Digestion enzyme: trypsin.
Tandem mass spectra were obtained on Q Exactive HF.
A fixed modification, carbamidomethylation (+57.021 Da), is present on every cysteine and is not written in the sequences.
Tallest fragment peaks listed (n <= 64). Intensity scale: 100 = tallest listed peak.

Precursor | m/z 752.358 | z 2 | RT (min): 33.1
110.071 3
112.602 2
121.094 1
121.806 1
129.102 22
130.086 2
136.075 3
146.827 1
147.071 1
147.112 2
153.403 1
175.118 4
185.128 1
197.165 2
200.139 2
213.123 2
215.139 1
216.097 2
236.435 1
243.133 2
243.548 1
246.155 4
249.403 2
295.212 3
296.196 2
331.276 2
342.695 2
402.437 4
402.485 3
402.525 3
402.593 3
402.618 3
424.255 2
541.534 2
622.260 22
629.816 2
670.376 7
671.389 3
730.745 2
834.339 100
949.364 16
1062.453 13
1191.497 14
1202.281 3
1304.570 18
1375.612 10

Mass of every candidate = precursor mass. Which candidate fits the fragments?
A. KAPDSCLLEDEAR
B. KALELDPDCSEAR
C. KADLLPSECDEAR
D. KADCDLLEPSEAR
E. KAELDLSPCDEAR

Answer: B
b and y ions with a match: 5 for A, 11 for B, 5 for C, 5 for D and 8 for E.

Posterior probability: 0.99
Peaks accounted for: y1 = 175.118 | y2 = 246.155 | y5 = 622.260 | y7 = 834.339 | y8 = 949.364 | y9 = 1062.453 | y10 = 1191.497 | y11 = 1304.570 | y12 = 1375.612 | b2 = 200.139 | b6 = 670.376 | b3-H2O = 295.212 | b3-NH3 = 296.196 | b4-H2O = 424.255 | AL internal = 185.128 | LE-CO internal = 215.139 | LE internal = 243.133